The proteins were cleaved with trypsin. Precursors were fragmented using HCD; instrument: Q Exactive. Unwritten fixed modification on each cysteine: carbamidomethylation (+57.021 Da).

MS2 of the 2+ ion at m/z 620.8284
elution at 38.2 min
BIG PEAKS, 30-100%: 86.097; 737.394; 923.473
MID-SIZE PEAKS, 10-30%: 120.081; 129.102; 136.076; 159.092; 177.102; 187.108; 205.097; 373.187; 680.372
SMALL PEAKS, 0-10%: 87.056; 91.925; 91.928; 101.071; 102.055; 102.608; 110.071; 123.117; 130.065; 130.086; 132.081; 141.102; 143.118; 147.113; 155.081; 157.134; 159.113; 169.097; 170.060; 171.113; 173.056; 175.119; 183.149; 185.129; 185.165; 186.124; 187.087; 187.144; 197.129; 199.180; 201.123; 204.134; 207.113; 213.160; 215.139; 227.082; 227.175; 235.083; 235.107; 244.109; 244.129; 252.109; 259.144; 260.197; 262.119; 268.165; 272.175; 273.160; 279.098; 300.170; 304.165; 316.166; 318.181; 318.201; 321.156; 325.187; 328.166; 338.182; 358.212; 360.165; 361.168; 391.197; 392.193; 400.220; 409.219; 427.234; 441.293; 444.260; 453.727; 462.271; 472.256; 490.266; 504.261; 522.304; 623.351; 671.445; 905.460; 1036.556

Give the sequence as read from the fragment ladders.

The precursor at m/z 620.8284 with charge 2+ has a neutral mass of 1239.642 Da.

y ladder, read from the C-terminal end, beginning with water plus a proton (19.018):
y1 175.119: +156.101 = R
y2 338.182: +163.063 = Y
y3 409.219: +71.037 = A
y4 522.304: +113.085 = L/I
y5 623.351: +101.047 = T
y6 680.372: +57.021 = G
y7 737.394: +57.022 = G
y8 923.473: +186.079 = W
y9 1036.556: +113.083 = L/I
Remainder from the last y ion to MH+: 204.09 = a gap that may be F + G (this step gives no order)

We read the b series from the N-terminus, starting from a proton (1.007):
b2 205.097: +204.090 = a gap that may be F + G (this step gives no order)
b3 318.181: +113.084 = L/I
b4 504.261: +186.080 = W

Sequence with mass gaps: [gap 204.090]LWGGTLAYR. Read L as L or I.

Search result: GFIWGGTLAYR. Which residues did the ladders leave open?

Gap 204.090 -> GF (204.090)
The peptide's calculated mass is 1239.640 Da.

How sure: confident
Explained peaks:
* 86.097 = L/I immonium
* 120.081 = F immonium
* 136.076 = Y immonium
* 157.134 = internal-LA-CO
* 159.092 = W immonium
* 175.119 = y1
* 177.102 = a2
* 185.129 = internal-LA
* 187.087 = b2-H2O
* 187.144 = internal-TL-CO
* 197.129 = internal-TL-H2O
* 205.097 = b2
* 207.113 = internal-AY-CO
* 215.139 = internal-TL
* 235.107 = internal-AY
* 244.109 = internal-WG
* 300.170 = b3-H2O
* 318.181 = b3
* 321.156 = y2-NH3
* 338.182 = y2
* 392.193 = y3-NH3
* 409.219 = y3
* 453.727 = y8-NH3 2+
* 504.261 = b4
* 522.304 = y4
* 623.351 = y5
* 680.372 = y6
* 737.394 = y7
* 905.460 = y8-H2O
* 923.473 = y8
* 1036.556 = y9